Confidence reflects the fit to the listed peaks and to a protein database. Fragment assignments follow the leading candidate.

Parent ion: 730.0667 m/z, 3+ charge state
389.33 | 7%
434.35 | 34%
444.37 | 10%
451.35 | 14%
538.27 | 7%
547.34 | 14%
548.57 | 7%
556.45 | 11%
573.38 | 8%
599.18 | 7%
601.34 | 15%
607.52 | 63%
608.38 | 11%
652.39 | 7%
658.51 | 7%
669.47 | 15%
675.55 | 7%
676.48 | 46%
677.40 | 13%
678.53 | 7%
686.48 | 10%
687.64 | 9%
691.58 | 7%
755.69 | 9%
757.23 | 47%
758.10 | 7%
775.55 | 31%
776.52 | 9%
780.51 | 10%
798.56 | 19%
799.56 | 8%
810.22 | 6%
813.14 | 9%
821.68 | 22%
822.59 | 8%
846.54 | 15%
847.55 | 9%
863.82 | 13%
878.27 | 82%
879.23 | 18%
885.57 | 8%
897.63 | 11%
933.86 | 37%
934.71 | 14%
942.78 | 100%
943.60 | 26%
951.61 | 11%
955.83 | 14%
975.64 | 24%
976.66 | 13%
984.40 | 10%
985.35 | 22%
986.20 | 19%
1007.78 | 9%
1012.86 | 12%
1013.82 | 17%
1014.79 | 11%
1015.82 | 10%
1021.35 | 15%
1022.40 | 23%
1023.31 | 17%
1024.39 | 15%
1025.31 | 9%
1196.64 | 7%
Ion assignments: 434.35 = b1, 444.37 = y3, 547.34 = b2, 556.45 = y4-NH3, 573.38 = y4, 607.52 = y11++, 658.51 = b3-H2O, 669.47 = y5-NH3, 676.48 = b3, 677.40 = b3 iso1, 686.48 = y5, 757.23 = y14++, 775.55 = b4, 776.52 = b4 iso1, 798.56 = y6-NH3, 821.68 = y15++, 846.54 = b5, 847.55 = b5 iso1, 878.27 = y16++, 897.63 = y7-NH3, 975.64 = b6, 976.66 = b6 iso1, 1007.78 = b16++, 1196.64 = y11-NH3
Putative peptide: [iTRAQ8plex]-ELEVAEGGGQVELERLR
Conf.: confident
Modified residues: an iTRAQ 8-plex tag on the N-terminus; Formula: C86[13C]7H158N27[15N]O32; Error: -0.9 ppm; Share of listed intensity explained: 48%; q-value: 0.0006; Protein match: Hsp90 co-chaperone Cdc37 (Cdc37, Q63692); Protein positions: 70-86

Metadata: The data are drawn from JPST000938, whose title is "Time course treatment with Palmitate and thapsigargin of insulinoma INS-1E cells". Sample origin: Rattus rattus. Conditions of this sample: material: INS-1E insulinoma cells; strain: INS-1E. Digestion: trypsin. MS2 spectra: CID, acquired on LTQ Orbitrap Velos. Low-resolution MS/MS; allow 0.5 m/z on fragment masses.